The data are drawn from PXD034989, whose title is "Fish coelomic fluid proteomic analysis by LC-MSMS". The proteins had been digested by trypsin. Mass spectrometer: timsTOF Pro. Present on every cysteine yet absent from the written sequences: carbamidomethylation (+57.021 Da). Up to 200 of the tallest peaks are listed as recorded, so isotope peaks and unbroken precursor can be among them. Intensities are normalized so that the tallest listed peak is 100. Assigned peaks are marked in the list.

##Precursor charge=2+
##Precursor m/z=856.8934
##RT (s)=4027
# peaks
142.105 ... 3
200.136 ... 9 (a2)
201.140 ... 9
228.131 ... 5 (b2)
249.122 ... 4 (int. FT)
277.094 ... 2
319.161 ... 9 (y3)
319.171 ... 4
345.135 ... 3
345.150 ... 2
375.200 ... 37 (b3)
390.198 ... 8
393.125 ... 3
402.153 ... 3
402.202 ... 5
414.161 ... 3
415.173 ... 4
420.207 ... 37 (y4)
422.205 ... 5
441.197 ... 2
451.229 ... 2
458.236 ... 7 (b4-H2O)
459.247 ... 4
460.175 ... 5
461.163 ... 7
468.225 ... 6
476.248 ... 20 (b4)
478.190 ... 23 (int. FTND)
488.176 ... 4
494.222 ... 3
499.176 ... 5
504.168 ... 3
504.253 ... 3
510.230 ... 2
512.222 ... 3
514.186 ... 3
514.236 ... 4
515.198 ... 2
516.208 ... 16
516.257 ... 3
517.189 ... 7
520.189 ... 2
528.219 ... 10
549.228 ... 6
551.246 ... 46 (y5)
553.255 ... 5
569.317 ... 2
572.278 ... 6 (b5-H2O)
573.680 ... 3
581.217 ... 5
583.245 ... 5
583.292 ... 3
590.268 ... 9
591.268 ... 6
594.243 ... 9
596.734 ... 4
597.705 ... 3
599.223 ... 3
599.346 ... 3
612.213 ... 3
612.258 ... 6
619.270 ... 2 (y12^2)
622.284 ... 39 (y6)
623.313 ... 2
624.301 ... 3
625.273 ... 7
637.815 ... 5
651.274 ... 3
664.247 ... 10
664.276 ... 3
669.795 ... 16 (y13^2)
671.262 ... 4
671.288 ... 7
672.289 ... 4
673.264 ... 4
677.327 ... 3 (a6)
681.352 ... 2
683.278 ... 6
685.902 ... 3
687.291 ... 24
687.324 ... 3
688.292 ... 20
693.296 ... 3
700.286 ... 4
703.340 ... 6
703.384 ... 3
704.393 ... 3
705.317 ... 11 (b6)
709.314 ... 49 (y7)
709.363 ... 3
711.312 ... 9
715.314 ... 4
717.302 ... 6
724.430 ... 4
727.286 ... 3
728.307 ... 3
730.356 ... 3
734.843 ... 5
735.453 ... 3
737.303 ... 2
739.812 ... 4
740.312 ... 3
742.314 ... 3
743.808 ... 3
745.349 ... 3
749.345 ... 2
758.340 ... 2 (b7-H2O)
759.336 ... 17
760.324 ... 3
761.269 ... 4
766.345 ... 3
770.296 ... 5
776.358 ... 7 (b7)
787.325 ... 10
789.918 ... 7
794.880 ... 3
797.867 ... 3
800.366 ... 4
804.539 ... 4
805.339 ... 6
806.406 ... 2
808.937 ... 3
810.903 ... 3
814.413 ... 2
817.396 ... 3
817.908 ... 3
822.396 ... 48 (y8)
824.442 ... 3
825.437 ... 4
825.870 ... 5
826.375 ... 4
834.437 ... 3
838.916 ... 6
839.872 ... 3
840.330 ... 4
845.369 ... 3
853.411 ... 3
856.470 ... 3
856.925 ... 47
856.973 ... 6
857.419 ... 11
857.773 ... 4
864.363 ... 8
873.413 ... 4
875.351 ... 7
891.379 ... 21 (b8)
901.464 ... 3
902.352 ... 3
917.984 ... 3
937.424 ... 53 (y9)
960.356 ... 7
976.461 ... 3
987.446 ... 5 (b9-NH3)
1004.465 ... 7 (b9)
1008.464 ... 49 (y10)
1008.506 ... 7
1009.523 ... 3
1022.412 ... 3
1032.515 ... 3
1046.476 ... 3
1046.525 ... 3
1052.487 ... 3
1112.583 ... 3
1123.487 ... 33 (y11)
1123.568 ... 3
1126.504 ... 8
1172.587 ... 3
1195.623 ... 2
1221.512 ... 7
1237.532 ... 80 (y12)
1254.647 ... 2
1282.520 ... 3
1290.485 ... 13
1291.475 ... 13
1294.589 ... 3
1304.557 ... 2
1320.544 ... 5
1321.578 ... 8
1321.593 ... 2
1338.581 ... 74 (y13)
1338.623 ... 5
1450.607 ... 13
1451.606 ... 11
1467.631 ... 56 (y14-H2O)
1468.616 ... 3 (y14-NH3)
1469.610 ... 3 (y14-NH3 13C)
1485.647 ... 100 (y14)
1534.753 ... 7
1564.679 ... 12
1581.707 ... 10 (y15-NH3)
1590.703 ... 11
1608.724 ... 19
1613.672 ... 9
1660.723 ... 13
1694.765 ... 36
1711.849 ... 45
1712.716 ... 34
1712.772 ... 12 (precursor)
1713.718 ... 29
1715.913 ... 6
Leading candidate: NIFTNDADLSAMTDGK
Estimated confidence: secure, 99%
Other contenders: none in contention
Molecular formula: C71H113N19O28S; Calculated mass: 1711.7723 Da; Explained intensity: 47%; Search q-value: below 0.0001